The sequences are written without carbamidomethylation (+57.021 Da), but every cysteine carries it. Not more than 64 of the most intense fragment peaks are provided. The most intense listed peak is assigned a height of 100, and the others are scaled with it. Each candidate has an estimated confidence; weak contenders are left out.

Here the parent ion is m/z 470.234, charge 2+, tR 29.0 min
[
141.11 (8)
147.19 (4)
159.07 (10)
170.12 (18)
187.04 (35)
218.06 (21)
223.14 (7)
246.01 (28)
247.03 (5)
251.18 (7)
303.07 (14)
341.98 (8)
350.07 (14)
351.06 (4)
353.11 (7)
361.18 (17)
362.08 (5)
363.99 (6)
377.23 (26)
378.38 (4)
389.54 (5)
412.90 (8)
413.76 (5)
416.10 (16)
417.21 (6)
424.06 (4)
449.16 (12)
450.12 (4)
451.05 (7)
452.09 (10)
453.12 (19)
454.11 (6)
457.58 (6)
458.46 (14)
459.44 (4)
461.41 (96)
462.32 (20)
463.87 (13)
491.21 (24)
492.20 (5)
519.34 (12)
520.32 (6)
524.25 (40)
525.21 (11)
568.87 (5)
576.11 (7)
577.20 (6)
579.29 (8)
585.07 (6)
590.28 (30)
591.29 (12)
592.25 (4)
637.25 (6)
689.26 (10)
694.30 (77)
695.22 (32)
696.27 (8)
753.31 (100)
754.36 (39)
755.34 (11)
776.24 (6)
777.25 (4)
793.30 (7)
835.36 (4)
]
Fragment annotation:
147.19	y1 +K
377.23	y3 +MV
491.21	y4 +N
590.28	y5 +V
753.31	y6 +Y
187.04	b2 +GE
350.07	b3 +Y
449.16	b4 +V
694.30	b6 +NM
793.30	b7 +V
776.24	b7-NH3
159.07	a2
246.01	y2 or y4++
461.41	prec-H2O++
351.06	b3 isotope
378.38	y3 isotope
450.12	b4 isotope
492.20	y4 isotope
591.29	y5 isotope
695.22	b6 isotope
754.36	y6 isotope
777.25	b7-NH3 isotope
Best candidate: GEYVNMVK
Assignment confidence: very high, 99%
Close rivals: none found
Mods: none; Monoisotopic mass: 938.4532 Da; Intensity explained: 58%; Cleavages seen: 6 of 7; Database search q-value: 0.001; Order not shown by the fragments: G1-E2

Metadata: The digest was prepared with trypsin. Fragment ions were generated by CID. MS2 resolution: low (0.5 m/z tolerance).